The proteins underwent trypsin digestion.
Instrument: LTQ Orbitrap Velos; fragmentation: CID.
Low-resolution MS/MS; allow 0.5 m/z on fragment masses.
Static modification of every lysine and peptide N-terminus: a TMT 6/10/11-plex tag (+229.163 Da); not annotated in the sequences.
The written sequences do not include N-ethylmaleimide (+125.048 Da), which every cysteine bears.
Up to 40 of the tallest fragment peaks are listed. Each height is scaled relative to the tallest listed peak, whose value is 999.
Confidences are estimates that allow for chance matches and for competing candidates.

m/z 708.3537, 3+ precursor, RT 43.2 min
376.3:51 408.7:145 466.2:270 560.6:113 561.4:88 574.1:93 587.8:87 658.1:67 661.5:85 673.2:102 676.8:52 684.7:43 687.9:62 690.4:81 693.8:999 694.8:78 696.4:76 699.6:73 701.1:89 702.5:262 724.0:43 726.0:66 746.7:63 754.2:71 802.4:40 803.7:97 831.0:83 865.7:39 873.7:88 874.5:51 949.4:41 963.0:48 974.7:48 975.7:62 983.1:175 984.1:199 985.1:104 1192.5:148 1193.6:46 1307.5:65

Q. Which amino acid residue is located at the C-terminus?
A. Arginine [R].

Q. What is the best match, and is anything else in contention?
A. KNDDGWFEGVCNR
Confidence in the match: confident

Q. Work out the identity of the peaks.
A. 408.7 is b3 2+, 466.2 is b4 2+ or y7-H2O 2+, 587.8 is b6 2+ or y9-H2O 2+, 661.5 is b7 2+, 673.2 is y5, 702.5 is precursor-H2O 3+, 726.0 is b8 2+, 802.4 is y6, 803.7 is b10 2+, 949.4 is y7, 1192.5 is y9, 1193.6 is y9 M+1, 1307.5 is y10

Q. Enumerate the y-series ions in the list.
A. y5, y6, y7, y9 and y10.

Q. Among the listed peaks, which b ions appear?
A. b3, b7, b8 and b10.

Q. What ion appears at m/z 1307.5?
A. m/z 1307.5 is labelled y10, which refers to the last 10 residues (DGWFEGVCNR), charge 1+.